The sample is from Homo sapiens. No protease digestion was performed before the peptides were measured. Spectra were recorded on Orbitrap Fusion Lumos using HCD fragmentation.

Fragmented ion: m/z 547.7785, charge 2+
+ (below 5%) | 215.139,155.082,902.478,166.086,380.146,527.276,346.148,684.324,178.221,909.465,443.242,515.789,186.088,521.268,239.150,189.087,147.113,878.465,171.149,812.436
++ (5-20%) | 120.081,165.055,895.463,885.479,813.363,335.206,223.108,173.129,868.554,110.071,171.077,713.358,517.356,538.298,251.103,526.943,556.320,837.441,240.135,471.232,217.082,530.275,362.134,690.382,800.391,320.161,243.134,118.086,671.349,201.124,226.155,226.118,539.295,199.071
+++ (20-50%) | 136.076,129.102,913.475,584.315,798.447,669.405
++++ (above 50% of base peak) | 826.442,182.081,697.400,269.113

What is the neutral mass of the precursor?
Subtract 1.00728 from the m/z and multiply the result by 2: 1093.542 Da.

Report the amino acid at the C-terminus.
Tyrosine, written Y.

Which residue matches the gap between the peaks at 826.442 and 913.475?
The step is 87.033; serine (S) has residue mass 87.032 and matches it.

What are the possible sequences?
GQRELIESY (prob. 0.99)

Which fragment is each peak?
136.08: imm(Y); 182.08: y1; 186.09: b2; 189.09: int. ES-28; 199.07: int. ES-18; 215.14: int. EL-28; 217.08: int. ES; 243.13: int. EL; 251.10: y2-18; 269.11: y2; 380.15: y3-18; 471.23: b4; 556.32: a5; 584.32: b5; 669.41: a6; 697.40: b6; 798.45: a7; 826.44: b7; 885.48: a8; 895.46: b8-18; 909.47: y7; 913.48: b8

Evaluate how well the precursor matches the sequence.
A theoretical m/z of 547.7775 puts the error at +1.9 ppm.

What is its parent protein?
tRNA (guanine(10)-N(2))-methyltransferase TRMT11 (TRMT11, Q7Z4G4), residues 178 to 186.

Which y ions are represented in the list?
y1, y2 and y7.

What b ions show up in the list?
b2, b4, b5, b6, b7 and b8.